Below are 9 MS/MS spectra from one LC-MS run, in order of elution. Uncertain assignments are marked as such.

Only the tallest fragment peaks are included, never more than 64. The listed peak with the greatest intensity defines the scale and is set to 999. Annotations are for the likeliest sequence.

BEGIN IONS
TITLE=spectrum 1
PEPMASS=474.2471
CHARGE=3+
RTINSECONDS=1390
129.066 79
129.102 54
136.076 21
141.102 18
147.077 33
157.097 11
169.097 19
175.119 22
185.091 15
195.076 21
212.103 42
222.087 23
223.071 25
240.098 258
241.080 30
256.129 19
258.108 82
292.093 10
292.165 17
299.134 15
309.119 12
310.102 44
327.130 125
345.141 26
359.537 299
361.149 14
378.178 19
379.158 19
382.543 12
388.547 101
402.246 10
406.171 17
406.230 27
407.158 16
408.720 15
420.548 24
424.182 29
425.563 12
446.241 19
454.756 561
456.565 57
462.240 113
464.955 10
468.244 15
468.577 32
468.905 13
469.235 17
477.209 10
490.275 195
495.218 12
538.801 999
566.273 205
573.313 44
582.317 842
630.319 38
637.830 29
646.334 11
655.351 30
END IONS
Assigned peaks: y1 at 175.119 | y6 at 655.351 | y7++ at 406.230 | y8++ at 454.756 | y9++ at 490.275 | y10++ at 538.801 | y10+++ at 359.537 | y11++ at 582.317 | y11+++ at 388.547 | b2 at 258.108 | b3 at 345.141 | y8-NH3++ at 446.241 | y11-H2O++ at 573.313 | y12-NH3++ at 637.830 | b2-H2O at 240.098 | b2-NH3 at 241.080 | b3-H2O at 327.130 | b4-H2O at 424.182 | b5-H2O at 495.218 | p-H2O+++ at 468.244 | p-NH3+++ at 468.577 | internal-PA-CO at 141.102 | internal-SP-CO at 157.097 | internal-PA at 169.097 | internal-SP at 185.091 | internal-SPA at 256.129
Rank 1: Q(deam)QSPAPRPQSPAR, 70%; else QQ(deam)SPAPRPQSPAR, 25%

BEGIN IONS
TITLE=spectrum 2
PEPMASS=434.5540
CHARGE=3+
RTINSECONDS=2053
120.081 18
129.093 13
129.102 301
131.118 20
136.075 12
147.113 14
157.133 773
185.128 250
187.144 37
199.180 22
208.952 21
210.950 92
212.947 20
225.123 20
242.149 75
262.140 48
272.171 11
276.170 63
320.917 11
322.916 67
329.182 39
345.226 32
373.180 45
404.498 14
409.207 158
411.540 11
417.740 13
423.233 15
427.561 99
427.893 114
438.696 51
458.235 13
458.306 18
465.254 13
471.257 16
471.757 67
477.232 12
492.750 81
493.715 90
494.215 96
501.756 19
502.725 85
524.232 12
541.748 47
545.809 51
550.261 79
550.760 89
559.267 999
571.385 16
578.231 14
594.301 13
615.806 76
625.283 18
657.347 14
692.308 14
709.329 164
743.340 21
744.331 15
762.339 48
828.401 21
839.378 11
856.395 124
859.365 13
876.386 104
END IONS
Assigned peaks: y2 at 262.140 | y3 at 409.207 | y4 at 524.232 | y5 at 625.283 | y6 at 762.339 | y7 at 876.386 | y7++ at 438.696 | y8++ at 502.725 | y9++ at 559.267 | y9+++ at 373.180 | y10++ at 615.806 | b2 at 185.128 | y6-H2O at 744.331 | y7-NH3 at 859.365 | y8-H2O++ at 493.715 | y8-NH3++ at 494.215 | y9-H2O++ at 550.261 | a2 at 157.133 | internal-LQ at 242.149 | internal-FK at 276.170 | imm(F) at 120.081 | y9-H2O++ iso1 at 550.760
Rank 1: AILQNHTDFKD, 99%
Chemical formula: C57H88N16O19
Calculated monoisotopic mass: 1300.6412 Da
Bonds covered: 9 of 10

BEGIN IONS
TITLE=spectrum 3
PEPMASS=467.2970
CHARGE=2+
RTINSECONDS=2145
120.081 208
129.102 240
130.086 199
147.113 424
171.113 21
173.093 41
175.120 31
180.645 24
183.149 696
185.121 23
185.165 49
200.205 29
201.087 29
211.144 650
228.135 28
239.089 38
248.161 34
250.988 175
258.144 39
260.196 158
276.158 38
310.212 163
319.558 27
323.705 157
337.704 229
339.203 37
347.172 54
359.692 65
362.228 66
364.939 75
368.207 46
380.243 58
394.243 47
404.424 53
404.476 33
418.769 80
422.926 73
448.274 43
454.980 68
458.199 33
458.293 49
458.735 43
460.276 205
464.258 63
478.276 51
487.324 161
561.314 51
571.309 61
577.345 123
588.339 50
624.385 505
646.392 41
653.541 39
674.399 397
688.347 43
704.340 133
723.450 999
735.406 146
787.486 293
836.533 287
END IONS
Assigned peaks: y1 at 147.113 | y2 at 260.196 | y4 at 487.324 | y5 at 624.385 | y6 at 723.450 | y6++ at 362.228 | y7 at 836.533 | y7++ at 418.769 | b2 at 211.144 | b3 at 310.212 | b5 at 561.314 | b6 at 674.399 | b6++ at 337.704 | b7 at 787.486 | b7++ at 394.243 | y1-H2O at 129.102 | y1-NH3 at 130.086 | a2 at 183.149 | p-H2O++ at 458.293 | internal-NI at 228.135 | internal-LVHN at 464.258 | internal-HNII at 478.276
Rank 1: PLVHNIIK, 99%
Chemical formula: C44H76N12O10
Calculated monoisotopic mass: 932.5807 Da
Bonds covered: 7 of 7

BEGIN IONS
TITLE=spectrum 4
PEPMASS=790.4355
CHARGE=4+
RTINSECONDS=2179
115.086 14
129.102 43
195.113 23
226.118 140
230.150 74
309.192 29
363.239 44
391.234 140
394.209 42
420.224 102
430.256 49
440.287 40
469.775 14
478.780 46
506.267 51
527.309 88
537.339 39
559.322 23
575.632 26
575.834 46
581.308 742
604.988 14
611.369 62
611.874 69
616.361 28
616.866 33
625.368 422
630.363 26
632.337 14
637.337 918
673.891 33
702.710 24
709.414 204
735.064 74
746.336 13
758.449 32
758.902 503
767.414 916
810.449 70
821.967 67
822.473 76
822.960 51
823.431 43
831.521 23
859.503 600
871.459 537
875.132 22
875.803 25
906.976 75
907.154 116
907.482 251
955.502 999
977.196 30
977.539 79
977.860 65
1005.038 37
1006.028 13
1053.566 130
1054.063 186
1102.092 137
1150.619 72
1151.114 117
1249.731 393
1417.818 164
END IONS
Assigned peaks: y14++ at 758.902 | y14+++ at 506.267 | y16++ at 871.459 | y16+++ at 581.308 | y17++ at 906.976 | y17+++ at 604.988 | y18++ at 955.502 | y18+++ at 637.337 | y19++ at 1005.038 | y20++ at 1053.566 | y20+++ at 702.710 | y21++ at 1102.092 | y21+++ at 735.064 | y22++ at 1150.619 | y22+++ at 767.414 | y26+++ at 907.154 | y28+++ at 977.196 | b2 at 230.150 | b4 at 440.287 | b5 at 537.339 | b8 at 859.503 | b8++ at 430.256 | b9++ at 478.780 | b10++ at 527.309 | b11++ at 575.834 | b12 at 1249.731 | b12++ at 625.368 | b13++ at 673.891 | b14 at 1417.818 | b14++ at 709.414 | b16++ at 821.967 | b3-H2O at 309.192 | b9-H2O++ at 469.775 | b12-H2O++ at 616.361 | internal-PP at 195.113 | internal-PQ at 226.118 | internal-PPPV at 391.234 | internal-PAPQ at 394.209 | internal-PPPQ at 420.224 | internal-PPPVPA at 559.322 | internal-PLPPPQ at 630.363 | b12-H2O++ iso1 at 616.866 | b16++ iso1 at 822.473 | y26+++ iso1 at 907.482 | y28+++ iso1 at 977.539 | y20++ iso1 at 1054.063 | y22++ iso1 at 1151.114
Rank 1: TKPLPPPQPPPVPAPQPQQSPAPRPQSPAR, 90%
Chemical formula: C143H228N42O39
Calculated monoisotopic mass: 3157.7149 Da
Bonds covered: 11 of 29

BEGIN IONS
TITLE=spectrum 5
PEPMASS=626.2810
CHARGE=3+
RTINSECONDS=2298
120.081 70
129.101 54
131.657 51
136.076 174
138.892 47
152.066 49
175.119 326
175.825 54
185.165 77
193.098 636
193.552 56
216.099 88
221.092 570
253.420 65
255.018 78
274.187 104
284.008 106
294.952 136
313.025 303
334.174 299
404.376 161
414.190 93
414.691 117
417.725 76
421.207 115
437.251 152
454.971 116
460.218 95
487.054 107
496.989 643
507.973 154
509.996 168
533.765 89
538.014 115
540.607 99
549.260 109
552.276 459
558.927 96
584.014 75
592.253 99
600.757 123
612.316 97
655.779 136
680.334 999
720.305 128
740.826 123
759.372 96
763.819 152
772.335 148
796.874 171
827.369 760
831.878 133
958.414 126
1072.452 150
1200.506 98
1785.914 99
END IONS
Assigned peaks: y1 at 175.119 | y2 at 274.187 | y3 at 437.251 | y4 at 552.276 | y5 at 680.334 | y6 at 827.369 | y6++ at 414.190 | y7 at 958.414 | y8 at 1072.452 | y9 at 1200.506 | y9++ at 600.757 | y12++ at 772.335 | b2 at 221.092 | b3 at 334.174 | b4 at 421.207 | b5 at 549.260 | y9-NH3++ at 592.253 | y10-H2O++ at 655.779 | y11-NH3++ at 720.305 | y12-NH3++ at 763.819 | a2 at 193.098 | internal-SQ at 216.099 | imm(Y) at 136.076
Rank 1: GYLSQQQNMM(ox)QDYVR, 99%
Chemical formula: C78H121N23O27S2
Calculated monoisotopic mass: 1875.8244 Da
Bonds covered: 13 of 14

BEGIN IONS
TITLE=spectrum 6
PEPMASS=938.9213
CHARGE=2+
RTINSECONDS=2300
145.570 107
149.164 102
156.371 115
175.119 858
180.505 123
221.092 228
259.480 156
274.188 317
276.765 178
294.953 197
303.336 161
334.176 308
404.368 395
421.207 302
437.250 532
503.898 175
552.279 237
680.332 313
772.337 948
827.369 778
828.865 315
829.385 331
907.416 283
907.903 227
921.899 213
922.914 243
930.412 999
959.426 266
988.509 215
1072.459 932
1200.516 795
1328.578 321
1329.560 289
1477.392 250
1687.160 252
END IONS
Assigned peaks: y1 at 175.119 | y2 at 274.188 | y3 at 437.250 | y4 at 552.279 | y5 at 680.332 | y6 at 827.369 | y8 at 1072.459 | y9 at 1200.516 | y10 at 1328.578 | y12++ at 772.337 | y13++ at 828.865 | b2 at 221.092 | b3 at 334.176 | b4 at 421.207 | p-NH3++ at 930.412
Rank 1: GYLSQQQNMM(ox)QDYVR, 95%
Chemical formula: C78H121N23O27S2
Calculated monoisotopic mass: 1875.8244 Da
Bonds covered: 12 of 14

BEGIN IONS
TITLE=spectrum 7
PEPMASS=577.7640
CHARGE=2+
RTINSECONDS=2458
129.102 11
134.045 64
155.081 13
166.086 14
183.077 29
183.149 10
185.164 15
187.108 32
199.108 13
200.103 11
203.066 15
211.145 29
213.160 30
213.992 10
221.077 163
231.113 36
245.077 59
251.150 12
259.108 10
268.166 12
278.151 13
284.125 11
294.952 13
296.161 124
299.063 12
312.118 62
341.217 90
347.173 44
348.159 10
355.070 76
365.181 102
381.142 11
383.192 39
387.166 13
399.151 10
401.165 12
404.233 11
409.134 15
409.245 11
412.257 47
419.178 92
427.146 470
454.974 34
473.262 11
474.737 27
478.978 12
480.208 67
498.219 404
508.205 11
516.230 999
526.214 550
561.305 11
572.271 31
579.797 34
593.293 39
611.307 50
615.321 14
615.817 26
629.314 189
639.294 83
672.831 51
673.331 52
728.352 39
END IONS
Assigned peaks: y1 at 134.045 | y2 at 221.077 | y4 at 419.178 | y5 at 516.230 | y6 at 629.314 | b2 at 183.077 | b3 at 312.118 | b4 at 427.146 | b5 at 526.214 | b6 at 639.294 | y2-H2O at 203.066 | y4-H2O at 401.165 | y5-H2O at 498.219 | y6-H2O at 611.307 | b4-H2O at 409.134 | b5-H2O at 508.205 | a2 at 155.081 | a3 at 284.125 | a4 at 399.151 | internal-LP-CO at 183.149 | internal-VL-CO at 185.164 | internal-PT at 199.108 | internal-LP at 211.145 | internal-VL at 213.160 | internal-ED at 245.077 | internal-PPT-H2O at 278.151 | internal-PPT at 296.161 | internal-PPTS at 383.192 | internal-LPPT at 409.245
Rank 1: (pyro)-QAEDVLPPTSD, 99%
Chemical formula: C49H75N11O21
Calculated monoisotopic mass: 1153.5139 Da
Bonds covered: 8 of 10

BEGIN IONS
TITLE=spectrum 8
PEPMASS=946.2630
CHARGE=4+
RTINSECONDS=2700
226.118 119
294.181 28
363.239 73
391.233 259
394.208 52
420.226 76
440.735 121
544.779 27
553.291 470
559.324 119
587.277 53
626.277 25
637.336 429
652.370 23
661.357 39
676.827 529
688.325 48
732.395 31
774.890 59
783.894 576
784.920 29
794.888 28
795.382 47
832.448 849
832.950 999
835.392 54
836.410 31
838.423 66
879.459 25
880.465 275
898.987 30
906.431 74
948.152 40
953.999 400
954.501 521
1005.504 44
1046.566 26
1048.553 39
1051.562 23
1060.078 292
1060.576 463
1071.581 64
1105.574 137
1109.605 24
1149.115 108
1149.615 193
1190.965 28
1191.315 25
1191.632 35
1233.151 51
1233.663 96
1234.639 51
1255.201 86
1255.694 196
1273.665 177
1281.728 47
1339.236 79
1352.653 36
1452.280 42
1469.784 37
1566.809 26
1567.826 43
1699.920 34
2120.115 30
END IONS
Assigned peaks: y8 at 880.465 | y8++ at 440.735 | y10 at 1105.574 | y10++ at 553.291 | y12 at 1273.665 | y12++ at 637.336 | y14 at 1469.784 | y16++ at 832.448 | b8 at 838.423 | b10 at 1048.553 | b16 at 1699.920 | b17++ at 898.987 | b20++ at 1060.078 | b24++ at 1255.201 | b26++ at 1339.236 | y10-NH3++ at 544.779 | b15-H2O++ at 784.920 | b20-NH3++ at 1051.562 | internal-PPV at 294.181 | internal-PPPV at 391.233 | internal-PAPQ at 394.208 | internal-PPPQ at 420.226 | internal-PPPVPA at 559.324 | internal-PPTSDQ at 626.277 | internal-PLPDTK at 652.370 | y16++ iso1 at 832.950 | b20++ iso1 at 1060.576 | b24++ iso1 at 1255.694
Rank 1: VLPPTSDQPLPDTKPLPPPQPPPVPAPQPQQSPAPR, 90%
Chemical formula: C173H273N45O50
Calculated monoisotopic mass: 3781.0203 Da
Bonds covered: 9 of 35

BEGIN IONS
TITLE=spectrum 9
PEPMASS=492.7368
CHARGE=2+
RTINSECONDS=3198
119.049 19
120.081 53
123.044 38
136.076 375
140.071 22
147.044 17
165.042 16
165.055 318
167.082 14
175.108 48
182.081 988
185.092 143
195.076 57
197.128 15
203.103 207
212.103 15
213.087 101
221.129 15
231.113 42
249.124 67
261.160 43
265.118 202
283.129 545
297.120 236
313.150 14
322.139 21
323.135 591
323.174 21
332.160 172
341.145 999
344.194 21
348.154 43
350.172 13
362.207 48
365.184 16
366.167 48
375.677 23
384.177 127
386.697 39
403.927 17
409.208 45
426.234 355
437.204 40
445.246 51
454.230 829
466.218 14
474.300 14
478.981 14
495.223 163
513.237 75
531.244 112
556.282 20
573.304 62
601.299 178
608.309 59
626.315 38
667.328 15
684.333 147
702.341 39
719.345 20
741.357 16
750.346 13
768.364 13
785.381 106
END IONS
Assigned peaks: y1 at 182.081 | y2 at 283.129 | y3 at 384.177 | y4 at 531.244 | b2 at 213.087 | b3 at 341.145 | b4 at 454.230 | b5 at 601.299 | b6 at 702.341 | y2-H2O at 265.118 | y3-H2O at 366.167 | y4-H2O at 513.237 | y5-H2O at 626.315 | b2-H2O at 195.076 | b3-H2O at 323.135 | b4-NH3 at 437.204 | b6-H2O at 684.333 | b7-H2O at 785.381 | a2 at 185.092 | a3 at 313.150 | a4 at 426.234 | a5 at 573.304 | internal-TT-CO at 175.108 | internal-TT at 203.103 | internal-FT-CO at 221.129 | internal-FT-H2O at 231.113 | internal-FT at 249.124 | internal-IF at 261.160 | internal-FTT-H2O at 332.160 | internal-IFT-H2O at 344.194 | internal-FTT at 350.172 | internal-IFT at 362.207 | imm(F) at 120.081 | imm(Y) at 136.076
Rank 1: (pyro)-QTQIFTTY, 99%
Chemical formula: C46H65N9O15
Calculated monoisotopic mass: 983.4600 Da
Bonds covered: 6 of 7

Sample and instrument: The sample comes from Homo sapiens. Fragmentation technique: HCD.